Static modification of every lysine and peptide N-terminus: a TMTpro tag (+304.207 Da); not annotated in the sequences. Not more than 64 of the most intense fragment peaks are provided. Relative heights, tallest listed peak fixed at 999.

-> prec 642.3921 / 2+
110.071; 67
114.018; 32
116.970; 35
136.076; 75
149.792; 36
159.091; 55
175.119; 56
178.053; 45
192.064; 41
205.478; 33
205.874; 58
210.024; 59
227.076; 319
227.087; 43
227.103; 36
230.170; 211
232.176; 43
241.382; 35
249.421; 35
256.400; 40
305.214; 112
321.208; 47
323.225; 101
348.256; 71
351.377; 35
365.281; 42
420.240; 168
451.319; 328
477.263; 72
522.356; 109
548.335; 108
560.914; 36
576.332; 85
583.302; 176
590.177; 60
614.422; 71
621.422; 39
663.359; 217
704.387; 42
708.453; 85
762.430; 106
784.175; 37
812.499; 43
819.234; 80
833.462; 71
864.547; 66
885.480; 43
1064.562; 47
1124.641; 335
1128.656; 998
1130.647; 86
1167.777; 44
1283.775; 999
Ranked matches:
1. DGVSVAK, probability 99%
Chemical formula: C44[13C]14H100N10[15N]4O17 | Monoisotopic mass: 1282.7742 Da | Error: -3.5 ppm | Share of listed intensity explained: 41% | Backbone bonds with an ion: 6 of 6 | Measured neutral mass: 1282.770 Da
Peak annotations: 451.32 (y1), 522.36 (y2), 621.42 (y3), 708.45 (y4), 864.55 (y6), 420.24 (b1), 477.26 (b2), 576.33 (b3), 663.36 (b4), 762.43 (b5), 833.46 (b6), 548.34 (a3), 1283.78 (p), 305.21 (intact tag)

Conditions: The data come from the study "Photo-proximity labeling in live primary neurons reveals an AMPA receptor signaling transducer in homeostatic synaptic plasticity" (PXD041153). Sample conditions: organism: Rattus norvegicus; material: primary neurons. Peptides were produced with trypsin as the protease. For these measurements the instrument was Orbitrap Exploris 480. Processing: isotope clusters collapsed and converted to charge 1; other peaks left as measured.